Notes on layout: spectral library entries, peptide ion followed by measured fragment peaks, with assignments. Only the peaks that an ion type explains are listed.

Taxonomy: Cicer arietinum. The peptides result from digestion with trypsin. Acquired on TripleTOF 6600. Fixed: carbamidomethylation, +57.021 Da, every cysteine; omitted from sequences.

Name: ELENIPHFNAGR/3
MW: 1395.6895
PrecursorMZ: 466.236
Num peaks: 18
120.079 11 F immonium
175.119 13 y1
215.138 34 a2
225.122 11 b2-H2O
226.085 16 int. EN-H2O
235.117 11 int. PH
244.092 21 int. EN
351.182 8 y6²⁺
417.220 11 y4
456.248 8 y8²⁺
504.757 8 y9-NH3²⁺
513.268 18 y9²⁺
564.287 32 y5
568.785 26 y10-H2O²⁺
701.349 26 y6
798.403 100 y7
1137.538 18 y10-NH3
1154.570 21 y10
Certainty: confident, 99%